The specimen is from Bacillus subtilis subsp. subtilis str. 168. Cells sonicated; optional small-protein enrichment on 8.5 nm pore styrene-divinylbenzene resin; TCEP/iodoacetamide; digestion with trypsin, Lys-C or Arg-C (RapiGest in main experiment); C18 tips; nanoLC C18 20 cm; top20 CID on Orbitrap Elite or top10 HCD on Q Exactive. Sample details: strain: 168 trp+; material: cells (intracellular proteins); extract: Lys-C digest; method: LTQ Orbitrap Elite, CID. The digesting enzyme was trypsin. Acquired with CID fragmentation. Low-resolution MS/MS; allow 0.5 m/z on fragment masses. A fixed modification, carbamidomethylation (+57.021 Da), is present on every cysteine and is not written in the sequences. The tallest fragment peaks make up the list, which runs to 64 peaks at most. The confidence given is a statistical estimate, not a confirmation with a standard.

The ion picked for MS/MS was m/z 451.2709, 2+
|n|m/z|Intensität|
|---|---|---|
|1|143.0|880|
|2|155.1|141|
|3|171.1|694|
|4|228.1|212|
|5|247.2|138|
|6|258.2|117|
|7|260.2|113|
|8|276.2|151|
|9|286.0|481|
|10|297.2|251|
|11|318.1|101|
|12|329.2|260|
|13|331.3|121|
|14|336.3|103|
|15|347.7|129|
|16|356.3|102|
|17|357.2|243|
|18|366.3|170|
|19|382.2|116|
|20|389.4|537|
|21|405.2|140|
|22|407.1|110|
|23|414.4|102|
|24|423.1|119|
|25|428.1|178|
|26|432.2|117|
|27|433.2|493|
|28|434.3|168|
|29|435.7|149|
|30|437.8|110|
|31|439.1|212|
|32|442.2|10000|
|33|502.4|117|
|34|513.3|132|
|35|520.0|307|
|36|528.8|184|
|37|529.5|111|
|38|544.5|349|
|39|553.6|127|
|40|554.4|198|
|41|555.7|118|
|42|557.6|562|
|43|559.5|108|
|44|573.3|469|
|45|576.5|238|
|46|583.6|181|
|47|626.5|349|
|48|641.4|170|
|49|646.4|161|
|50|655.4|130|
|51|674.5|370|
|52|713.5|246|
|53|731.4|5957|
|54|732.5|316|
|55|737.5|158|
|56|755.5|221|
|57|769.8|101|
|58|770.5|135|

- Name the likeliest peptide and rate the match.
  1. GIGTALLEK	very high

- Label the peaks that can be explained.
  143.0 = a2, 171.1 = b2, 228.1 = b3, 329.2 = b4, 389.4 = y3, 442.2 = prec-18^2+, 573.3 = y5, 626.5 = b7, 674.5 = y6, 713.5 = y7-18, 731.4 = y7, 732.5 = y7 isotope, 755.5 = b8

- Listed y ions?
  y3, y5, y6 and y7.